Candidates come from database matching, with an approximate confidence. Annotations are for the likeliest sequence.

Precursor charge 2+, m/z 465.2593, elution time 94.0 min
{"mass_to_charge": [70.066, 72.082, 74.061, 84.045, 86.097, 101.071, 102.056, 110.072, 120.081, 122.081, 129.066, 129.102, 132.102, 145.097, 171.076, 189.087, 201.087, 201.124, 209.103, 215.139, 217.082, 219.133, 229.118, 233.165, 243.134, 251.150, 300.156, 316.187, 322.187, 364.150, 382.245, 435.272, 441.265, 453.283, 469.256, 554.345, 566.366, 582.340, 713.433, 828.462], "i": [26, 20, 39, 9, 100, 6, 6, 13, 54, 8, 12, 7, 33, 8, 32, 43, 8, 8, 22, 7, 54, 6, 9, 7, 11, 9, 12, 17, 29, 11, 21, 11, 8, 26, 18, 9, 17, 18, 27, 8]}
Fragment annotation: 132.102 -> y1 +L, 382.245 -> y3 +HL, 453.283 -> y4 +A, 566.366 -> y5 +I, 713.433 -> y6 +F, 828.462 -> y7 +D, 217.082 -> b2 +TD, 364.150 -> b3 +F, 435.272 -> y4-H2O, 74.061 -> a1, 189.087 -> a2, 209.103 -> int(AH), 251.150 -> int(HL), 322.187 -> int(IAH), 469.256 -> int(FIAH), 86.097 -> Imm-L/I, 110.072 -> Imm-H, 120.081 -> Imm-F
Best candidate: TDFIAHLL
How sure: 99%
Mods: none; Formula: C44H68N10O12; Matched intensity: 68%; Backbone bonds with an ion: 6 of 7; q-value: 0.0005; Protein match: Gametogenetin-binding protein 2 (GGNBP2, Q9H3C7); Residues: 265-272; Taxon: Homo sapiens; Observed mass: 928.504 Da; Residues the ladder does not order: H6-L7

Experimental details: The sample was obtained from Homo sapiens. The samples were not digested with a protease. Acquisition details: instrument Q Exactive, fragmentation HCD.